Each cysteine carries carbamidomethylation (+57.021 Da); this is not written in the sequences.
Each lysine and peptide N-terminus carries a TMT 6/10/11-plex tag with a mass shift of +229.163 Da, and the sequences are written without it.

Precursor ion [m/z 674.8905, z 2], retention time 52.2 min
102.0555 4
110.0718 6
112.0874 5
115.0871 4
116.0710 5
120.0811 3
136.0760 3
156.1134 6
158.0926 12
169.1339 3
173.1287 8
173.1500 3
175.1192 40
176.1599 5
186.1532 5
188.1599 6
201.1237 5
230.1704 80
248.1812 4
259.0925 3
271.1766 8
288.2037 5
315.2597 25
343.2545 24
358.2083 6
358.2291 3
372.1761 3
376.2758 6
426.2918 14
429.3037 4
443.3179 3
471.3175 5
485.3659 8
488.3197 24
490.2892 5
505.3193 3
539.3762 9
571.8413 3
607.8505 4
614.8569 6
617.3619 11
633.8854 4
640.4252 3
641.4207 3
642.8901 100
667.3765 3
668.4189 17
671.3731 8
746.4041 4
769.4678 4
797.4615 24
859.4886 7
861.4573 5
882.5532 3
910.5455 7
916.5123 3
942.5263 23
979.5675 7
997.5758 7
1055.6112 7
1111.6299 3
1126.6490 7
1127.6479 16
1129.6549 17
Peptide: LM[Oxidation]IEELSLR (confidence 0.99)
Chemical formula: C56[13C]4H106N13[15N]O18S
Theoretical neutral mass: 1347.7635 Da
Bonds covered: 7 of 8
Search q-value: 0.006
Specificity: one end was not made by the enzyme
Order not fixed by the main ion series: L6-S7
Fragment assignments: E immonium (102.0555) | R-NH3 immonium (112.0874) | y1-NH3 (158.0926) | y1 (175.1192) | intact tag (230.1704) | y2-NH3 (271.1766) | y2 (288.2037) | a1 (315.2597) | b1 (343.2545) | y3-NH3 (358.2083) | int. IEE (372.1761) | b2-CH4SO (426.2918) | y4 (488.3197) | b2 (490.2892) | b3-CH4SO (539.3762) | y5 (617.3619) | precursor-CH4SO 2+ (642.8901) | b4-CH4SO (668.4189) | y6 (746.4041) | b5-CH4SO (797.4615) | y7 (859.4886) | b5 (861.4573) | b6-CH4SO (910.5455) | y8-CH4SO (942.5263) | b7-CH4SO (997.5758)

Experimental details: The analysed material came from Mus musculus. The proteins underwent trypsin digestion. Fragmentation was carried out by HCD, with Q Exactive as the instrument.